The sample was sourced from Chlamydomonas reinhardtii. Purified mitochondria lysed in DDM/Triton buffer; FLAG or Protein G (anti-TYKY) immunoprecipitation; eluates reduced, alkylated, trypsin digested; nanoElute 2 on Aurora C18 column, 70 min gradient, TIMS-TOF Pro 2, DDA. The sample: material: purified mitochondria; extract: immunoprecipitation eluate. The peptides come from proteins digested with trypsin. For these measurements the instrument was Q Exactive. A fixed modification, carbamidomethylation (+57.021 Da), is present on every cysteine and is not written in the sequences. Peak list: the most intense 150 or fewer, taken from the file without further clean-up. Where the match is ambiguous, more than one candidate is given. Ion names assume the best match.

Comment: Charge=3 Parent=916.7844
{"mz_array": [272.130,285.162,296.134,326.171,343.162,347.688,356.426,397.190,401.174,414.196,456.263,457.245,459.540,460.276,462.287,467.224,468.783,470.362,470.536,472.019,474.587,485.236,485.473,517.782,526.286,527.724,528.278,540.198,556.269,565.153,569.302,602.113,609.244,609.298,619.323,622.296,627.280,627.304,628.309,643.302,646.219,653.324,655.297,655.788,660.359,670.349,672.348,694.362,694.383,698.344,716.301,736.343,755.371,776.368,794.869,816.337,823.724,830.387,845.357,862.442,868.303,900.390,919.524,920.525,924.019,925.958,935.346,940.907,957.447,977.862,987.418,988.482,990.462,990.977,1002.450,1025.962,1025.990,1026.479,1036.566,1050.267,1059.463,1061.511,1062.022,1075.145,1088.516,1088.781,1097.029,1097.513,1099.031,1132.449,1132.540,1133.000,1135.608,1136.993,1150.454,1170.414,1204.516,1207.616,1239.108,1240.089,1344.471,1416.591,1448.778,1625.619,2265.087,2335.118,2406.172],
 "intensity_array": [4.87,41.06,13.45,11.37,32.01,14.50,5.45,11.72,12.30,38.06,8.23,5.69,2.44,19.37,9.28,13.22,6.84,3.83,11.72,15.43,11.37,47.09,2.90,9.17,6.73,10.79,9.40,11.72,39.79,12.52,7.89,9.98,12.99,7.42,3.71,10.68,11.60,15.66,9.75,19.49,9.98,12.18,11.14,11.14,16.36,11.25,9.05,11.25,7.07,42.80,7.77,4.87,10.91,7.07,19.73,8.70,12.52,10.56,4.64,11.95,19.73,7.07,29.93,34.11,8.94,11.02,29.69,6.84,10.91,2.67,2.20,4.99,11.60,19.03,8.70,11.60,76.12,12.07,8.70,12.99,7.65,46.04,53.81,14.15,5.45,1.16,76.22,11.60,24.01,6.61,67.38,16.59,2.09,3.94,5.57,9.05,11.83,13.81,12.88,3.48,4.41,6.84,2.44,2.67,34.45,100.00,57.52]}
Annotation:
343.162: b4+
347.688: y5++
414.196: b5+
467.224: b6-H2O+
485.236: b6+
517.782: y8++
528.278: a7+
556.269: b7+
609.298: b8-H2O+
627.304: b8+
628.309: b8+ M+1
660.359: y11++
670.349: a9+
694.383: y5+
698.344: b9+
919.524: y7+
920.525: y7+ M+1
925.958: y16++
990.462: y17++
1025.990: y18++
1061.511: y19++
1062.022: y19++ M+1
1088.516: y20-NH3++
1097.029: y20++
1132.540: y21++
1239.108: y24++
1448.778: y12+
2335.118: y22+
2406.172: y23+
Peptide matches:
1. AAEAAAAAAAEESGEEITADPKPHVWR [0.99]
PTMs: none
Calculated monoisotopic mass: 2747.3151 Da
Mass error: +5.9 ppm
Intensity explained: 52%
Bond coverage: 14 of 26
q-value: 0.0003
Organism: Chlamydomonas reinhardtii
Precursor neutral mass: 2747.331 Da
Order not fixed by the main ion series: A1-E3, E12-E15, I17-A19, P21-K22, P23-R27